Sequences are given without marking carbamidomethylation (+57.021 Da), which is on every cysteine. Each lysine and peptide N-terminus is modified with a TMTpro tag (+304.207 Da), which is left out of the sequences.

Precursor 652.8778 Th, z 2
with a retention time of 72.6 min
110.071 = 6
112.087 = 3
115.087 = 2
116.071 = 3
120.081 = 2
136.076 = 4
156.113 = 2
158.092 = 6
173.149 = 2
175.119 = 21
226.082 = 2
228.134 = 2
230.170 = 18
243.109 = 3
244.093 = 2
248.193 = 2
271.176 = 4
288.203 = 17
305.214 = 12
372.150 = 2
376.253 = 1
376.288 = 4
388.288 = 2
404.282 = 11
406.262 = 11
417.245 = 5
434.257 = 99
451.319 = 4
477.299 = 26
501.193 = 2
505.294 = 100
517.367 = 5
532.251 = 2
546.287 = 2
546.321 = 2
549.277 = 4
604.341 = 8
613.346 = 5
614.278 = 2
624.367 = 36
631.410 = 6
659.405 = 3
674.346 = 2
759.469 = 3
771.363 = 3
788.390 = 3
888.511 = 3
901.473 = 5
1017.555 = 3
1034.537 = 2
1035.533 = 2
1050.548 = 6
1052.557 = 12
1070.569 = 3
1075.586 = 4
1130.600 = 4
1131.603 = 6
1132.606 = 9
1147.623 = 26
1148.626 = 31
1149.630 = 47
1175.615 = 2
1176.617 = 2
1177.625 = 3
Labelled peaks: 175.119 -> y_1 | 288.203 -> y_2 | 417.245 -> y_3 | 546.287 -> y_4 | 674.346 -> y_5 | 788.390 -> y_6 | 901.473 -> y_7 | 404.282 -> b_1 | 517.367 -> b_2 | 631.410 -> b_3 | 759.469 -> b_4 | 888.511 -> b_5 | 1017.555 -> b_6 | 158.092 -> y_1-NH3 | 271.176 -> y_2-NH3 | 771.363 -> y_6-NH3 | 376.288 -> a_1 | 112.087 -> imm(R-NH3) | 305.214 -> intact tag
Putative peptide: VINQEELR
Confidence: almost certain, 99%
Competing matches: none
Modified residues: only the fixed ones
Precursor error: -0.8 ppm
Intensity explained: 19%
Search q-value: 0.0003
Organism: Homo sapiens
Observed mass: 1303.741 Da

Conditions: The sample under study is from Homo sapiens. Proteins were proteolysed with trypsin. The spectra come from Orbitrap Exploris 480, and fragmentation was by HCD.